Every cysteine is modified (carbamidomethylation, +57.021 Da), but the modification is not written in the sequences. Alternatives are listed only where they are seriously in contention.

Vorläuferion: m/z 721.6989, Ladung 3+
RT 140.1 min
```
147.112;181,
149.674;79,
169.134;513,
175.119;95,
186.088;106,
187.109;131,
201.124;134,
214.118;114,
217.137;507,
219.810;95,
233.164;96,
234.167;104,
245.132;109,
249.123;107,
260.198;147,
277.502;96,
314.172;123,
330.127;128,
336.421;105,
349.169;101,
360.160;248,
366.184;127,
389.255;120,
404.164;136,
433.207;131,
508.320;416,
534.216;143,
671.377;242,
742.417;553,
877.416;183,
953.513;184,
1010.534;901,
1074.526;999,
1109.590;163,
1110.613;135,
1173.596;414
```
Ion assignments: 147.112 is y1; 260.198 is y2; 508.320 is y4; 671.377 is y5; 742.417 is y6; 1074.526 is y10; 1173.596 is y11; 245.132 is b2; 360.160 is b3; 877.416 is b8; 389.255 is y3-H2O; 953.513 is y9-CH4SO; 1010.534 is y10-CH4SO; 217.137 is a2; 186.088 is int GGA; 214.118 is int VGG; 249.123 is int TF; 314.172 is int DVV; 433.207 is int DGFI
Candidate: LMDVVDGFIVGGAM[+15.9949]AYTFLK (0.99)
Calculated mass: 2162.0792 Da
Intensity explained: 71%
Bond coverage: 10 of 19
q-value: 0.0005
Organism: Bdellovibrio bacteriovorus
Precursor neutral mass: 2162.075 Da
Residues whose order the peaks leave open: L1-M2, V4-F8, G11-M14, T17-F18

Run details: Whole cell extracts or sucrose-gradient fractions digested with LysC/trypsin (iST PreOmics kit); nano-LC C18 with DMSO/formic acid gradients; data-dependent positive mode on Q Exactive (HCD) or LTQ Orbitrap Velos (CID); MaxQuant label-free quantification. Recorded for this sample: organism: Bdellovibrio bacteriovorus; material: cells; extract: whole cell extract; method: Q Exactive, HCD, 120 min gradient. Digestion was done with trypsin. Note that fragmentation was by HCD.